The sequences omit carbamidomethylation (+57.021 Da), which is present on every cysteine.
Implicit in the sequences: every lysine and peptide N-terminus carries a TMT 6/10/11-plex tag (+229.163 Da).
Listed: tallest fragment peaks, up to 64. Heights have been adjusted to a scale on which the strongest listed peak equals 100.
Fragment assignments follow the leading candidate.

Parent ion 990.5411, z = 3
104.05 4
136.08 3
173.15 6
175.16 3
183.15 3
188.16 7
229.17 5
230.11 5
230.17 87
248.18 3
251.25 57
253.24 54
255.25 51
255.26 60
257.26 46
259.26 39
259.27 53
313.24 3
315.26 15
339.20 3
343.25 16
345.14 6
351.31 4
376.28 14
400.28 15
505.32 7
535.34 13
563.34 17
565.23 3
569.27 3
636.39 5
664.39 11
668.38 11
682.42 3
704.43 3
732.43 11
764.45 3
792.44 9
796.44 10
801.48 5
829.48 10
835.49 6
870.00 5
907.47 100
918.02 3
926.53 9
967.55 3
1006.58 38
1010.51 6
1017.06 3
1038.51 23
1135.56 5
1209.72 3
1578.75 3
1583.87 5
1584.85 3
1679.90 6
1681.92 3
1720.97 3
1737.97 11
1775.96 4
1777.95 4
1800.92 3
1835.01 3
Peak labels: y(1) +K 376.28; y(2) +E 505.32; y(3) +Y 668.38; y(4) +Q 796.44; y(6) +PI 1006.58; y(7)++ +K 682.42; y(12)++ 918.02; b(1) +I 343.25; b(2) +G 400.28; b(3) +Y 563.34; b(4) +T 664.39; b(5) +Q 792.44; b(6) +D 907.47; b(7) +M 1038.51; b(8) +P 1135.56; y(11)-NH3 1720.97; a(1) 315.26; a(3) 535.34; a(4) 636.39; a(5) 764.45; internal-PIQ 339.20; internal-TQD 345.14; internal-PPPGGY 569.27; internal-PGGYK 732.43; internal-PPGGYK 829.48; imm(M) 104.05; imm(Y) 136.08; whole tag 230.17
Top candidate: IGYTQDMPPPGGYKPIQYEK
Confidence: 0.99
Alternatives: none
Modifications: only the fixed ones | Calculated monoisotopic mass: 2968.5977 Da | Matched intensity: 48% | Cleavages seen: 14 of 19 | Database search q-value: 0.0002 | From protein: NADH dehydrogenase [ubiquinone] 1 alpha subcomplex subunit 13 (MGAL_10B012297, A0A8B6CUD5) | Protein positions: 4-23 | Species: Mytilus galloprovincialis | Observed mass: 2968.601 Da | Order not shown by the fragments: P9-Y13, P15-I16

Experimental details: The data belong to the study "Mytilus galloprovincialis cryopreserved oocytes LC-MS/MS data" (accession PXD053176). The material is from Mytilus galloprovincialis. Experimental condition: material: oocytes; multiplexed conditions: seawater control, DMSO 1.5 M, ethylene glycol 1.5 M, each cryoprotectant with flash freezing or monitored slow freezing; fraction: 6. Peptides were produced with trypsin as the protease. Source instrument: LTQ Orbitrap Elite.